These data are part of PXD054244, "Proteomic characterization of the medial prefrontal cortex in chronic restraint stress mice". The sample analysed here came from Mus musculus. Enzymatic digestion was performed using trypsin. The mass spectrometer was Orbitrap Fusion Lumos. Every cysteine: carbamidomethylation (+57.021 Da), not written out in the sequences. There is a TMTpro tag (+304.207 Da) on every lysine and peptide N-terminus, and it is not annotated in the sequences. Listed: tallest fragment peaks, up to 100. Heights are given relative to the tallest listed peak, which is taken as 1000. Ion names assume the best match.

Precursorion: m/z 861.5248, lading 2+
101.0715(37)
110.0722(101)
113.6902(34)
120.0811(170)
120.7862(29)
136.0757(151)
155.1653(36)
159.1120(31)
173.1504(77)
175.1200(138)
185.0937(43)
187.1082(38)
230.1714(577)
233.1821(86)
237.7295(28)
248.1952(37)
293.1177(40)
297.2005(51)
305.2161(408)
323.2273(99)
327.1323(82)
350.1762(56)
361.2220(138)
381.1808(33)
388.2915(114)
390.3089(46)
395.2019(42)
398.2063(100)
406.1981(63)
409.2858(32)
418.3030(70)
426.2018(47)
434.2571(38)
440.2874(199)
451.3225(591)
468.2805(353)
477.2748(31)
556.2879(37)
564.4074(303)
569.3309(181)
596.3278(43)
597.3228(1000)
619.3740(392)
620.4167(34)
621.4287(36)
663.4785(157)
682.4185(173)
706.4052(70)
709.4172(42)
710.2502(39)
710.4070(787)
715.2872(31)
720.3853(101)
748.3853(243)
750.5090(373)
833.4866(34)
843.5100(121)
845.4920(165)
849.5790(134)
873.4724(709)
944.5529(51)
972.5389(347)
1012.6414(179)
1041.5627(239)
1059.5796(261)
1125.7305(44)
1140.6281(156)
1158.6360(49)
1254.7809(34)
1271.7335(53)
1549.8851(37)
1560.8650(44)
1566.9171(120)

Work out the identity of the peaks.
y1 +K	451.3225
y2 +L	564.4074
y3 +V	663.4785
y4 +S	750.5090
y5 +V	849.5790
y6 +Y	1012.6414
y7 +I	1125.7305
y8 +E	1254.7809
b1 +Y	468.2805
b2 +E	597.3228
b3 +I	710.4070
b4 +Y	873.4724
b5 +V	972.5389
b6 +S	1059.5796
b7 +V	1158.6360
b8 +L	1271.7335
y8-NH3++	619.3740
b6-H2O	1041.5627
b7-H2O	1140.6281
a1	440.2874
a2	569.3309
a3	682.4185
a5	944.5529
internal-VS-CO	159.1120
internal-VS	187.1082
internal-EIY	406.1981
imm. Y	136.0757
whole tag	305.2161

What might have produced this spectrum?
YEIYVSVLK (99%)

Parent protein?
PH and SEC7 domain-containing protein 3 (Psd3, Q2PFD7), residues 970 to 978.

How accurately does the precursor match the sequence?
Theory gives m/z 861.5203; the error is then +5.2 ppm.

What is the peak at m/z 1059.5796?
m/z 1059.5796 is identified as b6, representing the first 6 residues (YEIYVS), charge 1+.

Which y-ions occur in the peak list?
y1, y2, y3, y4, y5, y6, y7 and y8.